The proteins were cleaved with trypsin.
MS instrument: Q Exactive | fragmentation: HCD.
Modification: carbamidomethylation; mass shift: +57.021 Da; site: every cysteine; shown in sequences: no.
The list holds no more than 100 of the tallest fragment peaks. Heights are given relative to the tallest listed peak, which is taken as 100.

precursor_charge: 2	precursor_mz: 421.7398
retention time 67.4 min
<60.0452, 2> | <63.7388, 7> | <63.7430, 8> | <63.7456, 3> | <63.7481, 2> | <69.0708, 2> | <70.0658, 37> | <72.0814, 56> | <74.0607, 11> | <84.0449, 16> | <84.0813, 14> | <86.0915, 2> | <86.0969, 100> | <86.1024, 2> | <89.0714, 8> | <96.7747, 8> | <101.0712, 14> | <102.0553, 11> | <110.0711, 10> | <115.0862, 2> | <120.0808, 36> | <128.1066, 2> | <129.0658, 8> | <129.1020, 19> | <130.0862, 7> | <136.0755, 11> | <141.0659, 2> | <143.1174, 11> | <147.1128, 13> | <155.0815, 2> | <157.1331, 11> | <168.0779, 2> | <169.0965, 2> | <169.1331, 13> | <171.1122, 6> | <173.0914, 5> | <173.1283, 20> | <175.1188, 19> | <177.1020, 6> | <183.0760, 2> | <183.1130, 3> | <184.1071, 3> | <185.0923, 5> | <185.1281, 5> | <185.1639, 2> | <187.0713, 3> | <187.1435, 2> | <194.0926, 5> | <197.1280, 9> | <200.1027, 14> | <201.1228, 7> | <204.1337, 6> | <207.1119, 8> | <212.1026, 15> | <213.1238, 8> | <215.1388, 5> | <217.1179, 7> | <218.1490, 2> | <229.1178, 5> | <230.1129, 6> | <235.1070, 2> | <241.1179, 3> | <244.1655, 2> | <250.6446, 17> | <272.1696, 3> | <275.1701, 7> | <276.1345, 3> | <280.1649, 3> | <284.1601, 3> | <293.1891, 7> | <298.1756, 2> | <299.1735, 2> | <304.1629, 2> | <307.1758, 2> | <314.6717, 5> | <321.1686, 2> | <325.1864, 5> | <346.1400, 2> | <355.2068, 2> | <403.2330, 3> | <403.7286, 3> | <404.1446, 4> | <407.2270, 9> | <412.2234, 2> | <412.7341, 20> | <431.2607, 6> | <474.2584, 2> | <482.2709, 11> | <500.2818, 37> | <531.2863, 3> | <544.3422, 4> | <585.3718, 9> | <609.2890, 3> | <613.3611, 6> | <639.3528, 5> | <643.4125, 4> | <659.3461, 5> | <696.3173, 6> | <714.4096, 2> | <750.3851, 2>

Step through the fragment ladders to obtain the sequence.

Precursor m/z 421.7398, charge 2+, neutral mass 841.465 Da.

The y series goes from the C-terminus, and its starting value is water plus a proton (19.018):
y1 175.1188: +156.1010 = R
y2 304.1629: +129.0441 = E
y3 403.2330: +99.0701 = V
y4 500.2818: +97.0488 = P
y5 613.3611: +113.0793 = L/I
y6 714.4096: +101.0485 = T
Spacing between the final y ion and MH+: 128.06 = Q

For the matched peptide, QTIPVER, the calculated mass is 841.466 Da. The mass differences alone cannot distinguish L from I.

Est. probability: 99%
Marked peaks: 70.0658 [immonium P]; 72.0814 [immonium V]; 74.0607 [immonium T]; 84.0449 [immonium E-H2O]; 86.0969 [immonium L/I]; 101.0712 [a1]; 102.0553 [immonium E]; 169.1331 [internal PV-CO]; 175.1188 [y1]; 187.1435 [internal TI-CO]; 197.1280 [internal PV]; 201.1228 [internal VE-CO]; 212.1026 [b2-H2O]; 215.1388 [internal TI]; 229.1178 [internal VE]; 230.1129 [b2]; 250.6446 [y4^2+]; 304.1629 [y2]; 325.1864 [b3-H2O]; 403.2330 [y3]; 412.7341 [precursor-H2O^2+]; 482.2709 [y4-H2O]; 500.2818 [y4]; 613.3611 [y5]; 714.4096 [y6]